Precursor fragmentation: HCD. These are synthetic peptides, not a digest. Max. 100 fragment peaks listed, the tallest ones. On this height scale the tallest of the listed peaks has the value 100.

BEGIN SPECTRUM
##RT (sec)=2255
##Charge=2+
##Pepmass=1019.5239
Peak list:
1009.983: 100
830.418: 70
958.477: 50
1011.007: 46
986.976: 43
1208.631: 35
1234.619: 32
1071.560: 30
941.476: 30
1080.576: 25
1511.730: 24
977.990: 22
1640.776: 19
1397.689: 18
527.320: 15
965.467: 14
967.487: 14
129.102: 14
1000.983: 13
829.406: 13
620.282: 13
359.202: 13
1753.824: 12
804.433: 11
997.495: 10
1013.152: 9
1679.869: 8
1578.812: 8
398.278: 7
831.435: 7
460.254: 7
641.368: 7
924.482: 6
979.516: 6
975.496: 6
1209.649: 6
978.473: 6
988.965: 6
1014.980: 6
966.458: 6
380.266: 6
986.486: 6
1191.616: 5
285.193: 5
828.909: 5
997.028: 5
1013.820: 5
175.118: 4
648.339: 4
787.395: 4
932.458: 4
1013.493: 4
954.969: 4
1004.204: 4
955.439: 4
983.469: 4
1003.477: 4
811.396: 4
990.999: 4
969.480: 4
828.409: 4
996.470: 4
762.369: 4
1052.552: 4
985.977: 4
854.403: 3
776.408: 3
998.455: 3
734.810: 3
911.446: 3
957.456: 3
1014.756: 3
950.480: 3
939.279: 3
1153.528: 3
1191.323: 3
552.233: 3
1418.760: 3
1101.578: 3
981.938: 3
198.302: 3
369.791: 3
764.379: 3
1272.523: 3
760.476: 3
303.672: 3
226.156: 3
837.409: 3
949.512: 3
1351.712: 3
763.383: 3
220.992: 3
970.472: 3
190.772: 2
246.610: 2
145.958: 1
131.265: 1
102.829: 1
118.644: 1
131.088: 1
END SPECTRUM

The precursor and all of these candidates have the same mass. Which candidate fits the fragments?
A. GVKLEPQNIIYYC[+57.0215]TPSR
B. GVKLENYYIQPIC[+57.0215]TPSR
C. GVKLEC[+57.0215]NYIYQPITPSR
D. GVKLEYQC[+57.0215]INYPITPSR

Option B. b and y ions with a match: 16 for A, 26 for B, 15 for C and 15 for D.

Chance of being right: 0.99
Annotated peaks: 175.118 y1, 359.202 y3, 460.254 y4, 620.282 y5, 830.418 y7, 958.477 y8, 1071.560 y9, 1234.619 y10, 1397.689 y11, 1511.730 y12, 1640.776 y13, 1753.824 y14, 941.476 y15^2, 990.999 y16^2, 285.193 b3, 398.278 b4, 527.320 b5, 641.368 b6, 804.433 b7, 967.487 b8, 1080.576 b9, 1208.631 b10, 1418.760 b12, 1578.812 b13, 1679.869 b14, 932.458 b16^2, 380.266 b4-H2O, 787.395 b7-NH3, 950.480 b8-NH3, 1191.616 b10-NH3, 831.435 b14-H2O^2, 129.102 a2, 1011.007 p-NH3^2